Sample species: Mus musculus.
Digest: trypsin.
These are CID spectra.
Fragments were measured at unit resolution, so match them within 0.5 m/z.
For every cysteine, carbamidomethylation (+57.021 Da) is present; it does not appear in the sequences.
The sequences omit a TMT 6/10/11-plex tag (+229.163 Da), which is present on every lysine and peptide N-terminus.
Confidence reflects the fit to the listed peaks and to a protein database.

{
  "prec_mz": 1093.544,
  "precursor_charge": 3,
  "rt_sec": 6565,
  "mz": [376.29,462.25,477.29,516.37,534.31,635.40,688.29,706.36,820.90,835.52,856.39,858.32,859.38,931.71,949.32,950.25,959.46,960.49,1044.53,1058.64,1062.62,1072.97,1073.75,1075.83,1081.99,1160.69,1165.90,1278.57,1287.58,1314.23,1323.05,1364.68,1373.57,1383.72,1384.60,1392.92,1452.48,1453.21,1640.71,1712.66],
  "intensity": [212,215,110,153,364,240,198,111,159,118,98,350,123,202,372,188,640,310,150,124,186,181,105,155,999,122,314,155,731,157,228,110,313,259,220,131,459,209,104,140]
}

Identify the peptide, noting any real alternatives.
#1 TMPEGLTPDLVQEACESELNEATGTK, 0.99

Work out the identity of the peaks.
y1 376.29; b2 462.25; y2 477.29; y3-H2O 516.37; y3 534.31; y4 635.40; b4 688.29; y5 706.36; b13++ 820.90; y6 835.52; b14++ 856.39; b6 858.32; b6 iso1 859.38; y7 949.32; y7 iso1 950.25; b7 959.46; b7 iso1 960.49; b17++ or y8-H2O 1044.53; y8 1062.62; y19++ 1160.69; b19++ 1165.90; y10 1278.57; b21++ 1287.58; b22++ 1323.05; b23++ 1373.57; b11 1383.72; b11 iso1 1384.60; b25++ 1452.48; b13 1640.71

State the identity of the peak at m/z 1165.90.
m/z 1165.90 is assigned as b19++, that is, the first 19 residues (TMPEGLTPDLVQEACESEL), charge 2+.

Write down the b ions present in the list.
b2, b4, b6, b7, b11, b13, b14, b19, b21, b22, b23 and b25.

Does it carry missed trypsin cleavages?
No, none.

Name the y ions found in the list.
y1, y2, y3, y4, y5, y6, y7, y8, y10 and y19.